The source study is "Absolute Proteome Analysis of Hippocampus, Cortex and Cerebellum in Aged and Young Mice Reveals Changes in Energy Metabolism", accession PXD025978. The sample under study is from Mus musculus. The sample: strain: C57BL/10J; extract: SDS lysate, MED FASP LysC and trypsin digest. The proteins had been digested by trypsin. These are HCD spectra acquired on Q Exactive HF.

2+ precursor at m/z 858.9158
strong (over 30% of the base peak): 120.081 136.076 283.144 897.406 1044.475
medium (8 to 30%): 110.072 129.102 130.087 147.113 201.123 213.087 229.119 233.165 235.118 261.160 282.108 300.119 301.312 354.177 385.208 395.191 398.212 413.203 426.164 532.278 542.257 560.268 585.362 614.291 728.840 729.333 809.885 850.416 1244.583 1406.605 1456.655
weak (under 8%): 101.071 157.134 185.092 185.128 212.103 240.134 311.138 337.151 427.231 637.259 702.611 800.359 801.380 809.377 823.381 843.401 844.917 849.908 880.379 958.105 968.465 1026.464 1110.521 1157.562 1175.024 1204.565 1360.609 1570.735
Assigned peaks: 147.113 y1; 398.212 y3; 614.291 y5; 800.359 y7; 897.406 y8; 1044.475 y9; 1157.562 y10; 1244.583 y11; 261.160 b2; 560.268 b5; 1456.655 b13; 728.840 b13^2; 1570.735 b14; 129.102 y1-18; 130.087 y1-17; 880.379 y8-17; 1026.464 y9-18; 542.257 b5-18; 233.165 a2; 532.278 a5; 849.908 p-18^2; 850.416 p-17^2; 185.092 internal-PD-28; 201.123 internal-SL; 213.087 internal-PD; 282.108 internal-PDS-18; 300.119 internal-PDS; 413.203 internal-PDSL; 637.259 internal-PADSEH; 110.072 H immonium; 120.081 F immonium
Assignment: LFPDSLFPADSEHNK
Est. probability: 99%
Molecular formula: C78H113N19O25; Calculated mass: 1715.8155 Da; Bonds covered: 10 of 14; Protein: Mitogen-activated protein kinase 10 (Mapk10, Q61831); Location: 312-326; Observed mass: 1715.817 Da; Order taken from the database: L1-F2, P3-D4, A9-D10, S11-E12